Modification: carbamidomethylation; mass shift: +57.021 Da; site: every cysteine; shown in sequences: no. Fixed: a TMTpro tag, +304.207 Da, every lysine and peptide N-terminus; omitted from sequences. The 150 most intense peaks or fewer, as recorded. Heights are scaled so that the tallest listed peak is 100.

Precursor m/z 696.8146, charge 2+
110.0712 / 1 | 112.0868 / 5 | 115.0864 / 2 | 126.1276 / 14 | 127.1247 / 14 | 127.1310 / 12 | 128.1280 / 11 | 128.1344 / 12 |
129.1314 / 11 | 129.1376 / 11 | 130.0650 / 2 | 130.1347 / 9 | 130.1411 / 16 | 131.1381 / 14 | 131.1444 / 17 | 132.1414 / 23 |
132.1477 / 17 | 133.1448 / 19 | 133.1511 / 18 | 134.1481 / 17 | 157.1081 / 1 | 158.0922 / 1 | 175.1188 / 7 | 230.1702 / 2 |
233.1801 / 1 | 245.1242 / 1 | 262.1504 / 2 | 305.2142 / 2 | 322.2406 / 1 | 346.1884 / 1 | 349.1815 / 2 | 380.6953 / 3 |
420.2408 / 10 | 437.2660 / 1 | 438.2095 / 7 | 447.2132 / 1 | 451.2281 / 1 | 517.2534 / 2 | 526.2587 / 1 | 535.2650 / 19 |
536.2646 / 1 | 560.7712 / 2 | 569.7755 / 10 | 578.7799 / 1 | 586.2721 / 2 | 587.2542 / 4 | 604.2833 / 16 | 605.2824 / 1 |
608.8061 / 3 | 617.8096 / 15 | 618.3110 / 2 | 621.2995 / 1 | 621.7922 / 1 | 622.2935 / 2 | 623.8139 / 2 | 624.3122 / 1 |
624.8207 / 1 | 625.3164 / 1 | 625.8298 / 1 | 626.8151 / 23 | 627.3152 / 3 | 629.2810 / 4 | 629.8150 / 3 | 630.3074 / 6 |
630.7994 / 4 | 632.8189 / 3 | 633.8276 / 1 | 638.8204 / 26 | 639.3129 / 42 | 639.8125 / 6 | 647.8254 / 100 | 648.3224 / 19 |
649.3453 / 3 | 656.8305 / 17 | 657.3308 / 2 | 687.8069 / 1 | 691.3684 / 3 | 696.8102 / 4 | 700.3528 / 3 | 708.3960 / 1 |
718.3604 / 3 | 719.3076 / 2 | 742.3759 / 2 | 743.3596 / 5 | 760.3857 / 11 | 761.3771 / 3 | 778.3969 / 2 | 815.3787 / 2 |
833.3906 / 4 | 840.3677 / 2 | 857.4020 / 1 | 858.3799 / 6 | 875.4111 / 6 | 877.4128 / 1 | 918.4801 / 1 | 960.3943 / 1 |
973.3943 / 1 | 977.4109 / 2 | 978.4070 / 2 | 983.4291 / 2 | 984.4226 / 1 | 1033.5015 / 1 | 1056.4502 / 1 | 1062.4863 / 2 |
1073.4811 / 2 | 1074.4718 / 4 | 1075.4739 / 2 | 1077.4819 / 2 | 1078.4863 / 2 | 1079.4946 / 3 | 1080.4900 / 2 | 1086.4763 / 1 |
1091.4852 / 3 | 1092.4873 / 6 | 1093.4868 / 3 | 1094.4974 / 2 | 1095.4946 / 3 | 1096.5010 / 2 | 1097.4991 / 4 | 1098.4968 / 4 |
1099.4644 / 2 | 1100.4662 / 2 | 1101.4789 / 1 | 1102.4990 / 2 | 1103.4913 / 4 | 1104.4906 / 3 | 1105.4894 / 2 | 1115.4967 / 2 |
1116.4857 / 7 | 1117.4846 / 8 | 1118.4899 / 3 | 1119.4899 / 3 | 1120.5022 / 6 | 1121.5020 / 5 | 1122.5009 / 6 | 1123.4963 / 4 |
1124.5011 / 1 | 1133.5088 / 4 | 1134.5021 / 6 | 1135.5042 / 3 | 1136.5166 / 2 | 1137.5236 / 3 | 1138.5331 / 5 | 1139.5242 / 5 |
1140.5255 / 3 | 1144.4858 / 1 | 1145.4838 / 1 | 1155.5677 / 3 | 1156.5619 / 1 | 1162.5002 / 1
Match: DDRSWS(+79.97)SR (90%) / DDRS(+79.97)WSSR (5%)
Mods: phosphorylation on S6 | Calculated monoisotopic mass: 1391.6155 Da | Protein's organism: Homo sapiens | Stretches of unproven order: W5-S6
Annotation, taking the likeliest candidate: 647.8254 [precursor-H3PO4^2]; 132.1414 [tag reporter]; 535.2650 [b(2)]; 133.1448 [tag reporter]; 648.3224 [precursor-H3PO4^2 isotope]; 133.1511 [tag reporter]; 131.1444 [tag reporter]; 132.1477 [tag reporter]; 134.1481 [tag reporter]; 604.2833 [y(5)-H3PO4]; 130.1411 [tag reporter]; 126.1276 [tag reporter]; 127.1247 [tag reporter]; 131.1381 [tag reporter]; 127.1310 [tag reporter]; 128.1344 [tag reporter]; 129.1314 [tag reporter]; 129.1376 [tag reporter]; 760.3857 [b(4)-H2O]; 128.1280 [tag reporter]; 420.2408 [b(1)]; 130.1347 [tag reporter]; 438.2095 [y(7)-H3PO4^2]; 175.1188 [y(1)]; 875.4111 [y(7)-H3PO4]; 112.0868 [imm(R-NH3)]; 696.8102 [precursor^2]; 380.6953 [b(4)-H2O^2]; 691.3684 [b(3)]; 761.3771 [b(4)-NH3]; 262.1504 [y(2)]; 778.3969 [b(4)]; 517.2534 [b(2)-H2O]; 560.7712 [b(7)-H3PO4^2]; 305.2142 [intact tag]; 158.0922 [y(1)-NH3]; 1033.5015 [b(6)-H3PO4]; 245.1242 [y(2)-NH3]; 973.3943 [y(7)]; 605.2824 [y(5)-H3PO4 isotope]; 157.1081 [y(1)-H2O]; 536.2646 [b(2) isotope]; 687.8069 [precursor-H2O^2]

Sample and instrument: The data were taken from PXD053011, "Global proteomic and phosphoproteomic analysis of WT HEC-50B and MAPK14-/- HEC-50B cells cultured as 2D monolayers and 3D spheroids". The material is from Homo sapiens. Recorded for this sample: strain: HEC-50B; material: cells; time: 12 days culture; extract: phosphopeptides (Fe-NTA enrichment); mixed conditions: wild type and MAPK14 knockout, 2D monolayer and 3D spheroid; fraction: 4. Proteins were digested with trypsin. Instrument = Orbitrap Exploris 480; fragmentation = HCD.